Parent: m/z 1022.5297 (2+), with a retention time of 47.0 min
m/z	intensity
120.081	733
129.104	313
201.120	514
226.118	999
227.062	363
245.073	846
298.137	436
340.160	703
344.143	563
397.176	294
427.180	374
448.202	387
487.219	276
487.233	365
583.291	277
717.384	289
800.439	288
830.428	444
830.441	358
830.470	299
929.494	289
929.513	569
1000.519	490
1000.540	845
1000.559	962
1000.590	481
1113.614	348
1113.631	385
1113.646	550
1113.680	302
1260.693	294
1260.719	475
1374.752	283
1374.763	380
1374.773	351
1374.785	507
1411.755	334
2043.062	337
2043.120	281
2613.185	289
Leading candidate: EDVTPQNFLAVLRGDAEAV (confidence 99%)
Mods: none
Formula: C89H142N24O31
Calculated mass: 2043.0273 Da
Intensity explained: 39%
Backbone bonds with an ion: 9 of 18
Protein: Legumain (LGMN, Q99538)
Residues whose order the peaks leave open: E1-D2, P5-Q6, L12-V19
Annotated peaks: 830.441 [y8]; 929.513 [y9]; 1000.540 [y10]; 1113.631 [y11]; 1260.693 [y12]; 1374.752 [y13]; 800.439 [y15(2+)]; 245.073 [b2]; 344.143 [b3]; 227.062 [b2-H2O]; 427.180 [b4-H2O]; 340.160 [internal PQN]; 487.233 [internal PQNF]; 120.081 [imm. F]

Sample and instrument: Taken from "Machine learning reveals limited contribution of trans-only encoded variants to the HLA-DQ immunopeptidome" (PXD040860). Source organism: Homo sapiens. HLA-DQ affinity purification with SPVL3 antibody from cell pellets, acid elution, offline C18 RP-HPLC fractionation at pH 2 (2-min fractions), with iRT peptides added; nanoLC C18 gradient, TripleTOF 5600, positive mode IDA with CID. Recorded for this sample: run type: fraction series; strain: IHW09013; material: HLA-homozygous B lymphoblastoid cells; medium: RPMI with 15% fetal bovine serum and sodium pyruvate; extract: HLA-DQ-bound peptides (SPVL3 antibody affinity eluate); fraction: RP-HPLC fraction 28. No protease was used to prepare these peptides. The measurements were made on TripleTOF 5600.